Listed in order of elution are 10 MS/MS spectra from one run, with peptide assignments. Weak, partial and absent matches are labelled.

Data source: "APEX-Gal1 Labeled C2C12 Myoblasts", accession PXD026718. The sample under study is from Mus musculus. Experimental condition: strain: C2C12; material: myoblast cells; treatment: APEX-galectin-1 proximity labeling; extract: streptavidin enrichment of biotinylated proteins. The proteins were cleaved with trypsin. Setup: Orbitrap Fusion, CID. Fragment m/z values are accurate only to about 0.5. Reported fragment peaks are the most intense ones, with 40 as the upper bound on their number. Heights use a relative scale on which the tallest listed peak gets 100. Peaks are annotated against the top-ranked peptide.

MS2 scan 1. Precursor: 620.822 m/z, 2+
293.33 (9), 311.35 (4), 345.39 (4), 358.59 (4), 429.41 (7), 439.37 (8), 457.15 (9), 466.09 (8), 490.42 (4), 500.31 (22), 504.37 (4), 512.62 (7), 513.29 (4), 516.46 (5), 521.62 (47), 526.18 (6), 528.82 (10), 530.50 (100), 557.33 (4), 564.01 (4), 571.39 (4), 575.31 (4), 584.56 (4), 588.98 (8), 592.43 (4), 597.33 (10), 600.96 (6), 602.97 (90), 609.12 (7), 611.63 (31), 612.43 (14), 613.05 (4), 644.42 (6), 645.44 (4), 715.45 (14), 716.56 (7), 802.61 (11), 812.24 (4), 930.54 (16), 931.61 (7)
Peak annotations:
* 311.35 = y2
* 439.37 = y3
* 526.18 = y4
* 597.33 = y5
* 429.41 = b2
* 516.46 = b3
* 644.42 = b4
* 715.45 = b5
* 802.61 = b6
* 930.54 = b7
* 466.09 = b7^2+
* 530.50 = b8^2+
* 293.33 = y2-18
* 611.63 = precursor-18^2+
* 716.56 = b5 iso1
* 931.61 = b7 iso1
Candidates, best first: {"K[+229.1629]ASQASQEY": 0.90}
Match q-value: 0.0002
Protein: Histone H2AX (H2ax, P27661)
Species: Mus musculus

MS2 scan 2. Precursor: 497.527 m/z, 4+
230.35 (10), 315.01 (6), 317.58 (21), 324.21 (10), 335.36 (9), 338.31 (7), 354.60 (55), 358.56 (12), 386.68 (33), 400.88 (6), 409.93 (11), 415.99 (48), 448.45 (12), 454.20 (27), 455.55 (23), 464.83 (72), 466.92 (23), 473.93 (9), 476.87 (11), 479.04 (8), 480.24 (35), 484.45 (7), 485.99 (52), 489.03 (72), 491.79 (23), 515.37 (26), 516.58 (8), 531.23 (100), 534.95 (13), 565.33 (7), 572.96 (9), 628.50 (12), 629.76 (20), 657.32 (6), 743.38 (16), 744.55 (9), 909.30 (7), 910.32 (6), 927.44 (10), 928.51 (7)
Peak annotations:
* 515.37 = y4
* 628.50 = y5
* 315.01 = y5^2+
* 743.38 = y6
* 415.99 = y7^2+
* 927.44 = y8
* 466.92 = b4^2+
* 531.23 = b5^2+
* 454.20 = b8^3+
* 491.79 = b9^3+
* 534.95 = b10^3+
* 572.96 = b11^3+
* 455.55 = y8-18^2+
* 358.56 = b2^2+ or b1
* 744.55 = y6 iso1
* 928.51 = y8 iso1
Candidates, best first: {"[+229.1629]-KK[+229.1629]GC[+57.0215]QPSDIENPR": 0.40, "K[+229.1629]K[+229.1629]GC[+57.0215]QPSDIENPR": 0.40}
The site of the modification is ambiguous.
Protein: Integrin beta-1 (Itgb1, P09055)
Species: Mus musculus

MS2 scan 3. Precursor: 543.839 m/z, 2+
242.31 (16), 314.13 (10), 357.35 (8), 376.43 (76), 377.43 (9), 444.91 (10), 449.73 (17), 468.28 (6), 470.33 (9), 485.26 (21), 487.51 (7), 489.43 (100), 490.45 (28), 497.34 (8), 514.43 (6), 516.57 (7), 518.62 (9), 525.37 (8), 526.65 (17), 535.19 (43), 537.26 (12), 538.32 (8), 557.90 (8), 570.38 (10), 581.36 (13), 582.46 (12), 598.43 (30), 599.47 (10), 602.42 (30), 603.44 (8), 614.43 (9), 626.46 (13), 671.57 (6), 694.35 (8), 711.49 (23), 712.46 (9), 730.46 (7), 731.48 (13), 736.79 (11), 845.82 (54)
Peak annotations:
* 376.43 = y1
* 489.43 = y2
* 602.42 = y3
* 731.48 = y4
* 845.82 = y5
* 487.51 = y6^2+
* 242.31 = b2
* 485.26 = b4
* 598.43 = b5
* 711.49 = b6
* 468.28 = b4-17
* 581.36 = b5-17
* 694.35 = b6-17
* 535.19 = precursor-18^2+
* 377.43 = y1 iso1
* 490.45 = y2 iso1
* 599.47 = b5 iso1
* 603.44 = y3 iso1
* 712.46 = b6 iso1
Candidates, best first: {"LQNEILK[+229.1629]": 0.99}
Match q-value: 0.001
Protein: Cytoskeleton-associated protein 4 (Ckap4, Q8BMK4)
Species: Mus musculus

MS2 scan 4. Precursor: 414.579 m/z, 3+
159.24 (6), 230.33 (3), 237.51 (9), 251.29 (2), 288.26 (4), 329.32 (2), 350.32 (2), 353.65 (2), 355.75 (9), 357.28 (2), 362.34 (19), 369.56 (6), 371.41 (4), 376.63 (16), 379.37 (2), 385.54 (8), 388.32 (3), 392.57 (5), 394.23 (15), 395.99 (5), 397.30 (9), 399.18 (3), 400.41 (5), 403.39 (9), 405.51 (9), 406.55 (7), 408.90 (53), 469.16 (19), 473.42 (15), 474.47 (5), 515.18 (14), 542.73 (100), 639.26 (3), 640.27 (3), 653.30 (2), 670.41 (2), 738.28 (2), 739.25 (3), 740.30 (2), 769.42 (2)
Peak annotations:
* 473.42 = y2
* 469.16 = y6^2+
* 542.73 = y7^2+
* 362.34 = y7^3+
* 159.24 = b2
* 670.41 = b6
* 769.42 = b7
* 385.54 = b7^2+
* 288.26 = b3-18
* 237.51 = y2^2+ or y4^3+
* 376.63 = y1 or b7-18^2+
* 408.90 = precursor-18^3+
* 474.47 = y2 iso1
Candidates, best first: {"GTFNIHVPK[+229.1629]": 0.90}
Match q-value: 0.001
Protein: Embigin (Emb, P21995)
Species: Mus musculus

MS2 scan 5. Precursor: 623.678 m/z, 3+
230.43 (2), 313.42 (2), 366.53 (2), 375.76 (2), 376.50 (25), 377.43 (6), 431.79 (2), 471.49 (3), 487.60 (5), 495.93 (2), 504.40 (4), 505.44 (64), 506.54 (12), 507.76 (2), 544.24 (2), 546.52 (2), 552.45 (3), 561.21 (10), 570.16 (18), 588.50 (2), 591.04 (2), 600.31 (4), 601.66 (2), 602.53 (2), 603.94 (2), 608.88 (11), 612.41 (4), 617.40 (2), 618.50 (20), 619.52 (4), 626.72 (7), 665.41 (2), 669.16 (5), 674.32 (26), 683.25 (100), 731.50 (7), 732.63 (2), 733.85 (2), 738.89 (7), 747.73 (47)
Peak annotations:
* 376.50 = y1
* 505.44 = y2
* 618.50 = y3
* 731.50 = y4
* 366.53 = y4^2+
* 504.40 = b7^2+
* 570.16 = b8^2+
* 683.25 = b10^2+
* 747.73 = b11^2+
* 561.21 = b8-18^2+ or b8-17^2+
* 674.32 = b10-18^2+ or b10-17^2+
* 377.43 = y1 iso1
* 506.54 = y2 iso1
* 619.52 = y3 iso1
* 732.63 = y4 iso1
Candidates, best first: {"K[+229.1629]SFNDDAMLIEK[+229.1629]": 0.65, "[+229.1629]-KSFNDDAMLIEK[+229.1629]": 0.15}
The site of the modification is ambiguous.

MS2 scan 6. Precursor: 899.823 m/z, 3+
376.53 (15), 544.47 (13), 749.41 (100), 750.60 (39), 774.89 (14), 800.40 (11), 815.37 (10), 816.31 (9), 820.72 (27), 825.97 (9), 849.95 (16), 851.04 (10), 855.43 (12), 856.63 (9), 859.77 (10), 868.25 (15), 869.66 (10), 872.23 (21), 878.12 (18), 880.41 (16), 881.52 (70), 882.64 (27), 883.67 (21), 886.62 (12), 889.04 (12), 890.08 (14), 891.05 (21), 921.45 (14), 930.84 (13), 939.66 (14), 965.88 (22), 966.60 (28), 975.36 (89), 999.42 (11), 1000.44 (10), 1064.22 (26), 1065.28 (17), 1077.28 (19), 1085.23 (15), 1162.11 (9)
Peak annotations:
* 376.53 = y1
* 749.41 = y4
* 820.72 = y5
* 921.45 = y6
* 849.95 = y12^2+
* 1085.23 = y14^2+
* 889.04 = b13^2+
* 939.66 = b14^2+
* 975.36 = b15^2+
* 750.60 = y4 iso1
Candidates, best first: {"VNESVIK[+229.1629]PEQEFFTAPFEK[+229.1629]": 0.90}
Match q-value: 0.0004
Protein: Anoctamin-6 (Ano6, Q6P9J9)
Species: Mus musculus

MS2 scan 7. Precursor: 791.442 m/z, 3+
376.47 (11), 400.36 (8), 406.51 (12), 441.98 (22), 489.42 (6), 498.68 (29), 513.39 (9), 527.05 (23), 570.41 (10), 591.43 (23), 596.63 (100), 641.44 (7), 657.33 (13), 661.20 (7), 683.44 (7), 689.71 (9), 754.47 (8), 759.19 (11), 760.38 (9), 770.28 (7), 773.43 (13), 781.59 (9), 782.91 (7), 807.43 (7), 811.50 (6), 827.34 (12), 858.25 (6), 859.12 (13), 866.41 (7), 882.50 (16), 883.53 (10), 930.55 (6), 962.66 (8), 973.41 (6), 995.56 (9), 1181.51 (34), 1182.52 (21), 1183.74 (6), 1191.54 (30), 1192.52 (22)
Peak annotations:
* 657.33 = y7
* 770.28 = y8
* 827.34 = y9
* 1191.54 = y13
* 596.63 = y13^2+
* 661.20 = y14^2+
* 689.71 = y15^2+
* 781.59 = y17^2+
* 400.36 = b2
* 683.44 = b5
* 754.47 = b6
* 811.50 = b7
* 406.51 = b7^2+
* 882.50 = b8
* 441.98 = b8^2+
* 995.56 = b9
* 527.05 = b10^2+
* 1181.51 = b11
* 591.43 = b11^2+
* 773.43 = b15^2+
* 513.39 = b3 or y5
* 570.41 = b4 or y6
* 883.53 = b8 iso1
* 1182.52 = b11 iso1
* 1192.52 = y13 iso1
Candidates, best first: {"[+229.1629]-GLP[+15.9949]GIAGALGEPGPLGISGPP[+15.9949]GAR": 0.70, "[+229.1629]-GLP[+15.9949]GIAGALGEPGPLGISGP[+15.9949]PGAR": 0.05}
The site of the modification is ambiguous.

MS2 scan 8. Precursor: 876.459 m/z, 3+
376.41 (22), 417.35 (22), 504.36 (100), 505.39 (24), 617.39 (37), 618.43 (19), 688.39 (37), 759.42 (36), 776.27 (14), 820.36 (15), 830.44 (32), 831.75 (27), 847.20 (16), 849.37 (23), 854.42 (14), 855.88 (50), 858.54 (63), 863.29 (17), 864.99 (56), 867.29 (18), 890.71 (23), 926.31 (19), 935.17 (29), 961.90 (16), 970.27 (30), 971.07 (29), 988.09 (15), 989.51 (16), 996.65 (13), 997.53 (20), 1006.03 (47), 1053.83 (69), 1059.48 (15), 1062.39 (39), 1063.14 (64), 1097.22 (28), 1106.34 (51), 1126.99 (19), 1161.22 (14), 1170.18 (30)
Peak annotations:
* 417.35 = y3
* 504.36 = y4
* 617.39 = y5
* 688.39 = y6
* 759.42 = y7
* 830.44 = y8
* 1059.48 = y11
* 820.36 = b13^2+
* 935.17 = b16^2+
* 1006.03 = b18^2+
* 1062.39 = b19^2+
* 1106.34 = b20^2+
* 1170.18 = b21^2+
* 890.71 = b15-18^2+
* 1053.83 = b19-18^2+
* 1097.22 = b20-18^2+
* 1161.22 = b21-18^2+
* 505.39 = y4 iso1
Candidates, best first: {"K[+229.1629]NFESLSEAFSVASAAAALSQNR": 0.85}
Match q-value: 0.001
Protein: Dolichyl-diphosphooligosaccharide--protein glycosyltransferase subunit 2 (Rpn2, Q9DBG6)
Species: Mus musculus

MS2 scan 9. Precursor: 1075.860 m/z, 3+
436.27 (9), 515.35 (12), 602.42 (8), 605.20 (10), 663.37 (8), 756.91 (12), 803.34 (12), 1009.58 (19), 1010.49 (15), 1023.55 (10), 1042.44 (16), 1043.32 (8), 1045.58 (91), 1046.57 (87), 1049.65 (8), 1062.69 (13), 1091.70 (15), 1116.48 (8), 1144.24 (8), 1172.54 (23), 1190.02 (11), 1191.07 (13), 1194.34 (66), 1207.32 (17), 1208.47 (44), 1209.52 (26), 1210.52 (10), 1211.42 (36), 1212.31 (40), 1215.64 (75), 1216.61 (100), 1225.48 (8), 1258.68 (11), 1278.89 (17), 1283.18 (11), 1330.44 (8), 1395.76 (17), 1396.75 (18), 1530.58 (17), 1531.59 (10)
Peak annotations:
* 436.27 = y3
* 663.37 = y5
* 1045.58 = y9
* 1208.47 = y10
* 515.35 = b3
* 1116.48 = b8
* 1215.64 = b9
* 1009.58 = b17^2+
* 1395.76 = b24^2+
* 1216.61 = b21-18^2+
* 602.42 = a4
* 1209.52 = y10 iso1
Candidates, best first: {"[+229.1629]-ATLDEEDLVDSLSEGDVYPN[+0.9840]GLQVNFR": 0.90}
Protein: Endothelin-converting enzyme 1 (Ece1, Q4PZA2)
Species: Mus musculus

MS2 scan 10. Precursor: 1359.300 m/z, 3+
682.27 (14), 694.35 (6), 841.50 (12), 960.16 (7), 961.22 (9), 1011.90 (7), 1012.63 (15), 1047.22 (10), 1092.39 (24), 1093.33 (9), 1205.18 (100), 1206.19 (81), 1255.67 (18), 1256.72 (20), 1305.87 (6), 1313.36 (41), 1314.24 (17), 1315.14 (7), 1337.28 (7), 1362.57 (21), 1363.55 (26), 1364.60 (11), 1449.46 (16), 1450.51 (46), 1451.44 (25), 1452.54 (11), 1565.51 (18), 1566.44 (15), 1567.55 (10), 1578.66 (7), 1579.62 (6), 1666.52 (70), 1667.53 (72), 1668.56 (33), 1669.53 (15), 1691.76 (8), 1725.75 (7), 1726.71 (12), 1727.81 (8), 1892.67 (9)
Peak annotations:
* 694.35 = y6
* 841.50 = y7
* 1362.57 = y12
* 1449.46 = y13
* 1578.66 = y14
* 1725.75 = y15
* 1011.90 = y18^2+
* 1092.39 = y19^2+
* 1205.18 = y21^2+
* 1255.67 = y22^2+
* 961.22 = b6
* 1337.28 = b9
* 1450.51 = b10
* 1565.51 = b11
* 1666.52 = b12
* 1892.67 = b14
* 1691.76 = b27^2+
* 1313.36 = b20^2+ or y23^2+
* 1451.44 = b10 iso1
* 1566.44 = b11 iso1
* 1579.62 = y14 iso1
* 1667.53 = b12 iso1
Candidates, best first: {"[+229.1629]-SWVEETC[+57.0215]ESIDTPEC[+57.0215]PAEFESPPTLLFSLDGFR isolated at M+1": 0.90}
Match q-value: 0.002
Protein: Ectonucleotide pyrophosphatase/phosphodiesterase family member 1 (Enpp1, P06802)
Species: Mus musculus